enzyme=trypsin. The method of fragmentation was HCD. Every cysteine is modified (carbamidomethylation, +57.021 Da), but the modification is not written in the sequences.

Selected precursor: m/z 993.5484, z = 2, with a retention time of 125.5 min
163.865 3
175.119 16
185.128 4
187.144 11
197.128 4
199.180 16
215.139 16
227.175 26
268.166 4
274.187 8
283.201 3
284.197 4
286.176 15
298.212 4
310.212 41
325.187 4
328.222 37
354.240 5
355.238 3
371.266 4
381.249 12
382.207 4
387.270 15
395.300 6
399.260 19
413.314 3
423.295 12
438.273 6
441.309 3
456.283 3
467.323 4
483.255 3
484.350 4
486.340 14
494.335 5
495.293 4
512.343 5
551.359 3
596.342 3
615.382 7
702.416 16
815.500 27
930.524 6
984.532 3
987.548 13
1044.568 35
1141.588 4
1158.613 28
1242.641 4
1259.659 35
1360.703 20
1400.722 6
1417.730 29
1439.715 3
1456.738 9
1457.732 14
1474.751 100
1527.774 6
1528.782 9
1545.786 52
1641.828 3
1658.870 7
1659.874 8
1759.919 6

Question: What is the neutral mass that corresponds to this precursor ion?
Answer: It comes to 1985.082 Da, via (m/z − 1.00728) × 2.

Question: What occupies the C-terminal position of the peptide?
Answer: Arginine, symbol R.

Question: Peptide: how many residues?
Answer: It contains 20 residues.

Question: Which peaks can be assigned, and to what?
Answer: {"y1 +R": 175.119, "y2 +V": 274.187, "y3 +L": 387.270, "y4 +V": 486.340, "y5 +E": 615.382, "y6 +S": 702.416, "y7 +L": 815.500, "y8 +D": 930.524, "y9 +G": 987.548, "y10 +G": 1044.568, "y11 +N": 1158.613, "y12 +T": 1259.659, "y13 +T": 1360.703, "y14 +G": 1417.730, "y15 +G": 1474.751, "y16 +A": 1545.786, "y17 +L": 1658.870, "y18 +T": 1759.919, "b2 +LL": 227.175, "b3 +T": 328.222, "b4 +L": 441.309, "b5 +A": 512.343, "y11-17": 1141.588, "y12-17": 1242.641, "y15-18": 1456.738, "y15-17": 1457.732, "y16-18": 1527.774, "b3-18": 310.212, "b4-18": 423.295, "b5-18": 494.335, "b6-18": 551.359, "a2": 199.180, "a4": 413.314, "a5": 484.350, "int LA": 185.128, "int LT-28": 187.144, "int LT-18": 197.128, "int LT": 215.139, "int TLA-18": 268.166, "int TLA": 286.176, "int LTLA": 399.260, "y16-18 isotope": 1528.782, "y17 isotope": 1659.874}

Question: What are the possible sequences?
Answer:
  LLTLAGGTTNGGDLSEVLVR, probability 0.98

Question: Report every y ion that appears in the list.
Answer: y1, y2, y3, y4, y5, y6, y7, y8, y9, y10, y11, y12, y13, y14, y15, y16, y17 and y18.

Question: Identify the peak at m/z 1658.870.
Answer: For m/z 1658.870, the assignment is y17: the last 17 residues (LAGGTTNGGDLSEVLVR), charge 1+.